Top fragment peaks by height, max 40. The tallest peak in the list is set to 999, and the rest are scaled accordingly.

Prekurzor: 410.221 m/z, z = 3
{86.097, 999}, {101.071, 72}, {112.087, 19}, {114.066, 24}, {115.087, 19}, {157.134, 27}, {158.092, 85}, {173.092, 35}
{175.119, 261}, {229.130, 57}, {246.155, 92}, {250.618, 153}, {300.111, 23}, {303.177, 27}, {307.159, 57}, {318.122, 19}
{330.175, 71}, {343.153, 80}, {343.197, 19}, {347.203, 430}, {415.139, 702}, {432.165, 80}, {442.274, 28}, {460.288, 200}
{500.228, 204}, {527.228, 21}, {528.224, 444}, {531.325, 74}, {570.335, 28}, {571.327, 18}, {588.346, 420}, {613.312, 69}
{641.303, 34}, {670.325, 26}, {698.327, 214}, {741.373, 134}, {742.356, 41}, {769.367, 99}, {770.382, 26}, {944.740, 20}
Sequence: C[+39.9949]RDIIGALTAR
Conf.: 75%
Fragment matches: 86.097 [immonium L/I], 112.087 [immonium R-NH3], 158.092 [y_1-NH3], 173.092 [int(TA)], 175.119 [y_1], 229.130 [y_2-NH3], 246.155 [y_2], 300.111 [b_2], 330.175 [y_3-NH3], 343.197 [int(GALT)], 347.203 [y_3], 415.139 [b_3], 442.274 [y_4-H2O], 460.288 [y_4], 500.228 [a_4], 528.224 [b_4], 531.325 [y_5], 570.335 [y_6-H2O], 588.346 [y_6], 613.312 [a_5], 641.303 [b_5], 698.327 [b_6], 741.373 [a_7], 769.367 [b_7]

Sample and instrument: Species sampled: Dreissena polymorpha. Digestion of the proteins employed trypsin. Analysis was carried out on Q Exactive HF.